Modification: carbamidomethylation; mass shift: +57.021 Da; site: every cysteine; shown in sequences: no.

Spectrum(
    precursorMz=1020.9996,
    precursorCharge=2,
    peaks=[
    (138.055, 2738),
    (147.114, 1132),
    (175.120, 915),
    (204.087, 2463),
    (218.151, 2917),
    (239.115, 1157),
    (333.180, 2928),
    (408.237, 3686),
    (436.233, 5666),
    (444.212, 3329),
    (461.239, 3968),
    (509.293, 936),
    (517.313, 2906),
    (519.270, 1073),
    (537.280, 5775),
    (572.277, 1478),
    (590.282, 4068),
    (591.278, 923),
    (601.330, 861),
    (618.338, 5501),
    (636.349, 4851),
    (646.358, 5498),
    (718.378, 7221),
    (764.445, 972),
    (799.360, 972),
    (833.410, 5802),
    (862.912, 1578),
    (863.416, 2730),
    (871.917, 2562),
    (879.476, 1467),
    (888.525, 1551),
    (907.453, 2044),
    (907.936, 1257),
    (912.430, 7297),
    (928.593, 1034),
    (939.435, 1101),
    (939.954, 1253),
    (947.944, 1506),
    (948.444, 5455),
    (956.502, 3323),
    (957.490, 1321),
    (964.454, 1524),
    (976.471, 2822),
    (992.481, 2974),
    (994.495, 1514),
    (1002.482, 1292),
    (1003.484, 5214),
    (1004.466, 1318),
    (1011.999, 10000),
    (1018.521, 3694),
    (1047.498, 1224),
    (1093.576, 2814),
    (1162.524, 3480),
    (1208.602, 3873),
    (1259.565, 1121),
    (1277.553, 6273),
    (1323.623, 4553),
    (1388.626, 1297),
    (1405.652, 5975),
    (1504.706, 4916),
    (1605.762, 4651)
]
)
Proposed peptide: INAHTVKDDVDDKEQDAK (very strong)
Modifications: none
Elemental formula: C84H137N25O34
Mass error: +4.2 ppm
Explained intensity: 74%
Cleavages seen: 16 of 17
Observed mass: 2039.985 Da
Order taken from the database: N2-A3
Fragment ions:
* 147.11 = y1+
* 218.15 = y2+
* 333.18 = y3+
* 461.24 = y4+
* 590.28 = y5+
* 718.38 = y6+
* 833.41 = y7+
* 948.44 = y8+
* 1047.50 = y9+
* 1162.52 = y10+
* 1277.55 = y11+
* 1405.65 = y12+
* 1504.71 = y13+
* 1605.76 = y14+
* 871.92 = y15++
* 964.45 = y17++
* 436.23 = b4+
* 537.28 = b5+
* 636.35 = b6+
* 764.45 = b7+
* 879.48 = b8+
* 994.50 = b9+
* 1093.58 = b10+
* 1208.60 = b11+
* 1323.62 = b12+
* 912.43 = b16++
* 947.94 = b17++
* 444.21 = y4-NH3+
* 572.28 = y5-H2O+
* 1388.63 = y12-NH3+
* 862.91 = y15-H2O++
* 863.42 = y15-NH3++
* 519.27 = b5-H2O+
* 618.34 = b6-H2O+
* 939.44 = b17-NH3++
* 408.24 = a4+
* 1012.00 = prec-H2O++
* 239.12 = internal HT

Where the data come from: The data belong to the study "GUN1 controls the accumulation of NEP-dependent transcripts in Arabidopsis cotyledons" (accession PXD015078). Sample species: Arabidopsis thaliana. Sample conditions: strain: Col-0; genotype: wild type; material: seedlings (cotyledons); treatment: lincomycin; time: 6 days after sowing; extract: soluble protein fraction. The proteins underwent trypsin digestion. Acquisition instrument: Q Exactive.